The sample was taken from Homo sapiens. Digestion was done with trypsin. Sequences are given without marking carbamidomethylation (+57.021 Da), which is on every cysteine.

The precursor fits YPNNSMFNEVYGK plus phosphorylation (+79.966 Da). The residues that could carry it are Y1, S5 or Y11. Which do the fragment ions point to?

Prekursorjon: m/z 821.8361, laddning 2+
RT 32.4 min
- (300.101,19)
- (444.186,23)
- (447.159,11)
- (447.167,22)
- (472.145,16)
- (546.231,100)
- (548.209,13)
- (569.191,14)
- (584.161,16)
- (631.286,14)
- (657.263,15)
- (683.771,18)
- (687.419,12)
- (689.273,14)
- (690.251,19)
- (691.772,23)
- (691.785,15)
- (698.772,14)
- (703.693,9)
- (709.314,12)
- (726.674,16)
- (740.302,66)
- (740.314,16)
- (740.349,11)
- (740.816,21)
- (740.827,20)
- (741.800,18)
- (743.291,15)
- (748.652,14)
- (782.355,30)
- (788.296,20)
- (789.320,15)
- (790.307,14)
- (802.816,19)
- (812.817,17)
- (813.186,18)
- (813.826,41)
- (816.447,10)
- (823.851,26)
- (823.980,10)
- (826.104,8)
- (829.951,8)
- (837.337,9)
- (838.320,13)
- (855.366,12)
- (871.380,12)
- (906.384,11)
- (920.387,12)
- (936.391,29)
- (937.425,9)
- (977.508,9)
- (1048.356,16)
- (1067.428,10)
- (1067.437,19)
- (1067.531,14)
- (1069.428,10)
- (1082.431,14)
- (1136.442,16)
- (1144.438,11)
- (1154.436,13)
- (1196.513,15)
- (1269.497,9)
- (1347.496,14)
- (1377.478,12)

The fragment evidence, y3 at 447.167, y4 at 546.231 and y7 at 936.391, agrees with Y11 but not with S5. y4 at 546.231, y12(2+) at 740.302 and y7 at 936.391 can be matched with the modification on Y11, but not with it on Y1. With the modification at Y11, the peptide reads YPNNSMFNEVY[Phospho]GK.

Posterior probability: 99%
Peaks accounted for:
447.167 y3 +Y[Phospho]GK
546.231 y4 +V
789.320 y6 +NE
936.391 y7 +F
1067.428 y8 +M
1154.436 y9 +S
691.772 y11(2+) +NN
740.302 y12(2+) +P
1196.513 b10
657.263 y5-18
1136.442 y9-18
689.273 b6-18
690.251 b6-17
837.337 b7-17
812.817 parent-18(2+)
472.145 EVY[Phospho] internal